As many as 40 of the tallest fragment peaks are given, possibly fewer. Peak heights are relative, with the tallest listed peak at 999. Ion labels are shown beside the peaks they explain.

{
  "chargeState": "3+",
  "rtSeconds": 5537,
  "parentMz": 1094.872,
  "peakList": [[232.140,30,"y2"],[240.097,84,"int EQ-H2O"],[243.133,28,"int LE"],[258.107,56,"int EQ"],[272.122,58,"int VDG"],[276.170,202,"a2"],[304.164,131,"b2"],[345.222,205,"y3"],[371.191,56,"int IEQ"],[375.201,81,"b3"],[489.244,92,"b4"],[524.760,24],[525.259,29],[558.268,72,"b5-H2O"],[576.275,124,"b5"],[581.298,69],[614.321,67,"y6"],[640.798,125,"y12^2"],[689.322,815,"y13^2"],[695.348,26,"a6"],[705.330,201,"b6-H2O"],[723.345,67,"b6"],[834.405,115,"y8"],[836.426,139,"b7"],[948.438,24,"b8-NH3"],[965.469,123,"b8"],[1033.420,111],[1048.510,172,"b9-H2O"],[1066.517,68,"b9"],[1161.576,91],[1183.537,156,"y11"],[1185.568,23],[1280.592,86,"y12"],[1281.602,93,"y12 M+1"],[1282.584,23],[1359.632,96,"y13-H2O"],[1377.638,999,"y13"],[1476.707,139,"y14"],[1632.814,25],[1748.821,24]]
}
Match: (+57.02)-VFANSFLETIEQVDGVVPPGYEGYGPDLGR - favoured
Observed mass: 3281.594 Da

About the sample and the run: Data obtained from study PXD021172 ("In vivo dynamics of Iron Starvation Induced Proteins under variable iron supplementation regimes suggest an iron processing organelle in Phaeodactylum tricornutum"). This one is from Phaeodactylum tricornutum. Experimental condition: material: cells. Cleavage enzyme: trypsin. Tandem mass spectra were obtained on Q Exactive Plus.